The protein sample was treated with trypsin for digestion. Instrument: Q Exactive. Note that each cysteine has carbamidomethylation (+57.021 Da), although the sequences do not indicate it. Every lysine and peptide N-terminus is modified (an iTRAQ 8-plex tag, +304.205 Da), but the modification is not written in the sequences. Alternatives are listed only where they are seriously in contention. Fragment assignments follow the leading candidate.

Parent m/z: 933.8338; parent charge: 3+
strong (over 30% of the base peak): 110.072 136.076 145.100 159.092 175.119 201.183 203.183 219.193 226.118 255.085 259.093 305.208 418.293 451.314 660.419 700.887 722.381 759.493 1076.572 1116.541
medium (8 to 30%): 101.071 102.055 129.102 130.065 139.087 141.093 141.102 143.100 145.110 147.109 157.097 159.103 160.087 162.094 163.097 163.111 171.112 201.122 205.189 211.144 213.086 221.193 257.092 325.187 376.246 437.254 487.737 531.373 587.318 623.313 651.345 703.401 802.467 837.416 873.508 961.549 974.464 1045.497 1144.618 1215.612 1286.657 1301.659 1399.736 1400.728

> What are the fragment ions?
175.12 → y1 +R
437.25 → y3 +YV
623.31 → y5 +GE
722.38 → y6 +V
837.42 → y7 +D
974.46 → y8 +H
487.74 → y8(2+)
1045.50 → y9 +A
1116.54 → y10 +A
1215.61 → y11 +V
1286.66 → y12 +A
1399.74 → y13 +L
418.29 → b1 +L
531.37 → b2 +L
660.42 → b3 +E
759.49 → b4 +V
961.55 → b6 +SD
1076.57 → b7 +D
325.19 → int. PQV
101.07 → Q immonium
102.06 → E immonium
110.07 → H immonium
136.08 → Y immonium

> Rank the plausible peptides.
LLEVSDDPQVLAVAAHDVGEYVR, confident

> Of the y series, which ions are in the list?
y1, y3, y5, y6, y7, y8, y9, y10, y11, y12 and y13.

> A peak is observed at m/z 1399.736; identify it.
For m/z 1399.736, the assignment is y13: the last 13 residues (LAVAAHDVGEYVR), charge 1+.

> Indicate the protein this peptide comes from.
V-type proton ATPase subunit H (ATP6V1H, Q9UI12), residues 397 to 419.

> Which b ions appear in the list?
b1, b2, b3, b4, b6 and b7.